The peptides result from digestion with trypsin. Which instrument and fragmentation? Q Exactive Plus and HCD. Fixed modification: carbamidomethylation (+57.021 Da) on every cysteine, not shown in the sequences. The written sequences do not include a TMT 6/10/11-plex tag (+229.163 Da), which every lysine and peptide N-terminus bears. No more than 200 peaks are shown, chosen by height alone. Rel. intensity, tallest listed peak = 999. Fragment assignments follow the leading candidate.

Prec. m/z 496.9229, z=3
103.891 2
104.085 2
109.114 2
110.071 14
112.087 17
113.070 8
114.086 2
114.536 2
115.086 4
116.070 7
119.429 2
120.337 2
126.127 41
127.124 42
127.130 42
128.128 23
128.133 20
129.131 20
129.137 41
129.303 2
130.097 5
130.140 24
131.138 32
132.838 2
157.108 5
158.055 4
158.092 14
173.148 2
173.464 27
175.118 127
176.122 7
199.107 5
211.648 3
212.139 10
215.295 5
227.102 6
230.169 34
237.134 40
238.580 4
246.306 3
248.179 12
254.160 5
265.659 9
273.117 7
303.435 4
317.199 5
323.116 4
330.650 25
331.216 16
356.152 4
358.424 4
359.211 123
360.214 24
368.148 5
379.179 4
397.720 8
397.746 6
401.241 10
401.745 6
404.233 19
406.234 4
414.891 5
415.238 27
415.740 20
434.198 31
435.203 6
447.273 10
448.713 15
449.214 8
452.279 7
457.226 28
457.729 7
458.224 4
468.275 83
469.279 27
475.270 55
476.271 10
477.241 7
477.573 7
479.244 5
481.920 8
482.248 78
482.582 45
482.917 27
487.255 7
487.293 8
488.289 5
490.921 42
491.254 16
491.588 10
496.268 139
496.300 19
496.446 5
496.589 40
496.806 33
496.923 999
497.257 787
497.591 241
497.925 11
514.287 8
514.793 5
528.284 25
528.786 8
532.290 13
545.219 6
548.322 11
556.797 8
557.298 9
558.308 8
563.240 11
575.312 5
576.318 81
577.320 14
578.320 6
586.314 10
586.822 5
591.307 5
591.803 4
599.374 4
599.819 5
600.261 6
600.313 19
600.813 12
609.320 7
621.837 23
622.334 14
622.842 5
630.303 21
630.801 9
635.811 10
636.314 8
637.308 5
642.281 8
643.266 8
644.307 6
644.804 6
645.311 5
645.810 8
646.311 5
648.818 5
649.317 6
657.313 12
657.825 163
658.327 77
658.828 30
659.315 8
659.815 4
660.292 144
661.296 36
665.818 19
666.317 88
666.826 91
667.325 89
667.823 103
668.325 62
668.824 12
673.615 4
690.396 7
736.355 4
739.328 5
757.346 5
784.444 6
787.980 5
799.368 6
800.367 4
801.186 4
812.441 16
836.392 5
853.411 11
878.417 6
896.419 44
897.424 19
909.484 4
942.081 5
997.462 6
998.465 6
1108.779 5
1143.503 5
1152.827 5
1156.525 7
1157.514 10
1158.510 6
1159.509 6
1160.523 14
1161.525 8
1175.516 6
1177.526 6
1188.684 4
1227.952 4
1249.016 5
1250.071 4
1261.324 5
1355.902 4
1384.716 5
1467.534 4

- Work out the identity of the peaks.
  175.12,y1
434.20,y4
563.24,y5
660.29,y6
330.65,y6++
457.23,y8++
317.20,b1
404.23,b2
475.27,b3
576.32,b4
415.24,b6++
528.28,b8++
556.80,b9++
600.31,b10++
657.83,b11++
157.11,y1-H2O
158.09,y1-NH3
273.12,y2-NH3
642.28,y6-H2O
643.27,y6-NH3
799.37,y7-NH3
896.42,y8-NH3
448.71,y8-NH3++
997.46,y9-NH3
812.44,b6-NH3
406.23,b6-H2O++
591.31,b10-H2O++
648.82,b11-H2O++
649.32,b11-NH3++
447.27,a3
548.32,a4
490.92,prec-H2O+++
496.92,prec+++
199.11,int(TP)
227.10,int(PE)
254.16,int(PR)
112.09,imm. R-NH3
230.17,tag ion
126.13,reporter ion
127.12,reporter ion
127.13,reporter ion
128.13,reporter ion
128.13,reporter ion
129.13,reporter ion
129.14,reporter ion
130.14,reporter ion
131.14,reporter ion
176.12,y1 13C
415.74,b6++ 13C
435.20,y4 13C
449.21,y8-NH3++ 13C
457.73,y8++ 13C
476.27,b3 13C
491.25,prec-H2O+++ 13C
491.59,prec-H2O+++ 13C2
497.26,prec+++ 13C
497.59,prec+++ 13C2
497.93,prec+++ 13C3
528.79,b8++ 13C
557.30,b9++ 13C
577.32,b4 13C
578.32,b4 13C2
591.80,b10-H2O++ 13C
600.81,b10++ 13C
658.33,b11++ 13C
658.83,b11++ 13C2
661.30,y6 13C
800.37,y7-NH3 13C
897.42,y8-NH3 13C
998.47,y9-NH3 13C

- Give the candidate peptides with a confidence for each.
  * SSATPRPEGSDR [99%]

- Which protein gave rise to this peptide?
  DNA replication licensing factor MCM4 (CTHT_0057150, G0SCG6, Chaetomium thermophilum), residues 14 to 25.